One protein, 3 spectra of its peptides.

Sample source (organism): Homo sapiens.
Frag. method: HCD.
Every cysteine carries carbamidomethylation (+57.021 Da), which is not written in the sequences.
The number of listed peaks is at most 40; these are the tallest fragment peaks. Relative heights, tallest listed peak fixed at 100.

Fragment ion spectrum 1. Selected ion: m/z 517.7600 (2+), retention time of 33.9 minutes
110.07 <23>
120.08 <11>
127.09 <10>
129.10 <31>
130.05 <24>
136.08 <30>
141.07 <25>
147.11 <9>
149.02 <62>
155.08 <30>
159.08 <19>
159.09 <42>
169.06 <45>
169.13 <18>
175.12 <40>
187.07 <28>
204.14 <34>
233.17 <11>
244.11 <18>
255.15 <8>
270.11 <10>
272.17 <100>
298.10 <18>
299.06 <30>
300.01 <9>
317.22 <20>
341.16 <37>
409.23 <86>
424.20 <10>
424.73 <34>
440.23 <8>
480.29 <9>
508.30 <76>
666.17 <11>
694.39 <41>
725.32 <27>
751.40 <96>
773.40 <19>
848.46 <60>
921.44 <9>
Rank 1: GEPGWVHPR
Est. probability: 90%
Not ruled out: none found
Interpreted peaks:
ion	m/z
y2	272.17
y6	751.40
y3	409.23
y4	508.30
y7	848.46
b2-H2O	169.06
imm. W	159.09
y5	694.39
y1	175.12
int(PGW)	341.16
y7++	424.73
int(PG)	155.08
b2	187.07
imm. H	110.07
a2	159.08
int(GW)	244.11
int(PG-CO)	127.09
int(PGWV)	440.23
y2-NH3	255.15

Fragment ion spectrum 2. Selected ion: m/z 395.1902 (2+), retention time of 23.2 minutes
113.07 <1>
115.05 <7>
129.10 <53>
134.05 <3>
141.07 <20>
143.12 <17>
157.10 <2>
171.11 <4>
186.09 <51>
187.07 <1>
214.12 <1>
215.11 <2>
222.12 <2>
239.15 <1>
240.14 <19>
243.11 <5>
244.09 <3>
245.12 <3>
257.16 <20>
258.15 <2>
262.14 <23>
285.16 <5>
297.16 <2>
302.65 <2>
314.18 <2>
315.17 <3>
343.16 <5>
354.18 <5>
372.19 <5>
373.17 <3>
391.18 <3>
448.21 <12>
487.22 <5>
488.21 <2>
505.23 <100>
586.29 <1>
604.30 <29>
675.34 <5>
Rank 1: GGAVGGEKD
Est. probability: 99%
Not ruled out: none found
Interpreted peaks:
ion	m/z
y5	505.23
int(VG-CO)	129.10
b3	186.09
y6	604.30
y2	262.14
a4	257.16
int(EK-H2O)	240.14
int(AV-CO)	143.12
y4	448.21
b2	115.05
y5-H2O	487.22
b4	285.16
y7	675.34
int(GGEK)	372.19
int(VGGE)	343.16
int(AV)	171.11
int(GGE)	244.09
int(GEK)	315.17
y2-NH3	245.12
y3	391.18
y1	134.05
y3-H2O	373.17
int(GEK-H2O)	297.16
y6++	302.65
int(EK)	258.15
int(VG)	157.10
int(GE)	187.07
int(VGG)	214.12
y6-H2O	586.29

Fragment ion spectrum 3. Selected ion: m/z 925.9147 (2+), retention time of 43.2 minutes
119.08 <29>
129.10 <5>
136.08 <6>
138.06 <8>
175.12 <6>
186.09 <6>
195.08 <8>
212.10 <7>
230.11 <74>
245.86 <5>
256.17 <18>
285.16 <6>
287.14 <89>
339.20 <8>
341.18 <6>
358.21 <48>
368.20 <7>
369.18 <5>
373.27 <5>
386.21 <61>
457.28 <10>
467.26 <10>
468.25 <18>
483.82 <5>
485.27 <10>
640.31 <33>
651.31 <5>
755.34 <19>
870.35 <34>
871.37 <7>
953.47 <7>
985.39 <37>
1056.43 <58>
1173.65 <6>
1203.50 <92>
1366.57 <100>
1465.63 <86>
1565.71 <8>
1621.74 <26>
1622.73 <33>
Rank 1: TQGVVYFADDDNTYSR
Est. probability: 99%
Not ruled out: none found
Interpreted peaks:
ion	m/z
y11	1366.57
y10	1203.50
b3	287.14
y12	1465.63
b2	230.11
b4	386.21
y9	1056.43
a4	358.21
y8	985.39
y7	870.35
y14 13C	1622.73
y5	640.31
y14	1621.74
y6	755.34
b5-NH3	468.25
int(GVV)	256.17
a5	457.28
b5	485.27
b5-H2O	467.26
b4-H2O	368.20
b2-H2O	212.10
int(QG)	186.09
imm. Y	136.08
y1	175.12
int(QGV)	285.16
b4-NH3	369.18

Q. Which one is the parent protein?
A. Galactosylgalactosylxylosylprotein 3-beta-glucuronosyltransferase 3 (B3GAT3, O94766).

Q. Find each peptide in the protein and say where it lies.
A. GEPGWVHPR (148-156), GGAVGGEKD (172-180), TQGVVYFADDDNTYSR (186-201).

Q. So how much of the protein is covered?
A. 34 of 335 residues, which is 10%.